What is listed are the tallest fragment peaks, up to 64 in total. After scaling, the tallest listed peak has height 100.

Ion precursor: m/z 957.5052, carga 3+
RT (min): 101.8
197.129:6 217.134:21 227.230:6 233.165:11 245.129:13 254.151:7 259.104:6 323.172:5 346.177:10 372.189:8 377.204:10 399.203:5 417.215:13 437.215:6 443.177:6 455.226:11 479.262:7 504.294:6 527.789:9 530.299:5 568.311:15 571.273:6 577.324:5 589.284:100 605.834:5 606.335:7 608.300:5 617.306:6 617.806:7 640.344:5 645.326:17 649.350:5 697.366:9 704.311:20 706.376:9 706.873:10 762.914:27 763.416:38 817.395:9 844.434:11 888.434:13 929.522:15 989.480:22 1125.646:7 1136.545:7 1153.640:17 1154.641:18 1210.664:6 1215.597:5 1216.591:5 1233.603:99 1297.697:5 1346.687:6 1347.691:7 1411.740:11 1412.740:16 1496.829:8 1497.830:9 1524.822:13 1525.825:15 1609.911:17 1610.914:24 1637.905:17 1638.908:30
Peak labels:
| m/z | ion |
|---|---|
| 197.129 | internal PV |
| 217.134 | internal PF-CO |
| 233.165 | a2 |
| 245.129 | internal PF |
| 254.151 | internal PVG |
| 259.104 | internal GSN |
| 346.177 | internal PFT |
| 372.189 | internal GSNL |
| 377.204 | y3 |
| 417.215 | internal PFTA |
| 443.177 | internal PDTE |
| 455.226 | internal PVGSN |
| 479.262 | b8++ |
| 504.294 | b4 |
| 527.789 | b9++ |
| 530.299 | internal PFTAI |
| 568.311 | internal PVGSNL |
| 571.273 | y5-H2O |
| 577.324 | b10++ |
| 589.284 | y5 |
| 605.834 | b11++ |
| 606.335 | b11++ iso1 |
| 608.300 | y11-H2O++ |
| 617.306 | y11++ |
| 617.806 | y11++ iso1 |
| 640.344 | b12-H2O++ |
| 645.326 | internal PFTAID |
| 649.350 | b12++ |
| 697.366 | b13-H2O++ |
| 704.311 | y6 |
| 706.376 | b13++ |
| 706.873 | b13++ iso1 |
| 762.914 | b14++ |
| 763.416 | b14++ iso1 |
| 817.395 | y7 |
| 844.434 | b7 |
| 888.434 | y8 |
| 989.480 | y9 |
| 1125.646 | a10 |
| 1136.545 | y10 |
| 1153.640 | b10 |
| 1154.641 | b10 iso1 |
| 1210.664 | b11 |
| 1215.597 | y11-H2O |
| 1216.591 | y11-H2O iso1 |
| 1233.603 | y11 |
| 1297.697 | b12 |
| 1346.687 | y12 |
| 1347.691 | y12 iso1 |
| 1411.740 | b13 |
| 1412.740 | b13 iso1 |
| 1496.829 | a14 |
| 1497.830 | a14 iso1 |
| 1524.822 | b14 |
| 1525.825 | b14 iso1 |
| 1609.911 | a15 |
| 1610.914 | a15 iso1 |
| 1637.905 | b15 |
| 1638.908 | b15 iso1 |
Interpretation: FISRPENLPVGSNLIPFTAIDPDTEK (confidence 99%)
Modified residues: none; Share of listed intensity explained: 96%; Backbone bonds with an ion: 17 of 25; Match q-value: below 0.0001; Source protein: Cadherin-1 (cdh1, Q90Z37); Taxon: Danio rerio; Measured neutral mass: 2869.494 Da; Order not shown by the fragments: F1-R4, P5-N7, P22-D23, T24-K26

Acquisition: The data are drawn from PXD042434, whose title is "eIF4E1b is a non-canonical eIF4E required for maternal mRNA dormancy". The sample analysed here came from Danio rerio. Protease: trypsin. Method used for fragmentation: HCD.